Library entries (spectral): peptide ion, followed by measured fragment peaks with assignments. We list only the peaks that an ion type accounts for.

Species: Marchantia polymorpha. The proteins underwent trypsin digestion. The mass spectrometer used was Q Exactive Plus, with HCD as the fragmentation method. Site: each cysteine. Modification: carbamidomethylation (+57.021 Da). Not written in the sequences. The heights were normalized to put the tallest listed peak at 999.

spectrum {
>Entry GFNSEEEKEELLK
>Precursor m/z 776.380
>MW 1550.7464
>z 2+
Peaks
mz:120.081 int:482 <Imm-F>
mz:129.102 int:704 <y1-H2O>
mz:130.086 int:281 <y1-NH3>
mz:147.112 int:803 <y1>
mz:177.102 int:999 <a2>
mz:205.097 int:393 <b2>
mz:260.197 int:589 <y2>
mz:373.280 int:171 <y3>
mz:406.172 int:160 <b4>
mz:500.272 int:170 <y8-H2O²⁺>
mz:617.312 int:219 <y10²⁺>
mz:631.359 int:414 <y5>
mz:665.819 int:209 <y11-NH3²⁺>
mz:674.333 int:606 <y11²⁺>
mz:767.373 int:499 <precursor-H2O²⁺>
mz:1017.541 int:468 <y8>
mz:1146.583 int:232 <y9>
mz:1179.476 int:333 <b10>
mz:1233.607 int:490 <y10>
mz:1292.567 int:328 <b11>
}
Confidence: confident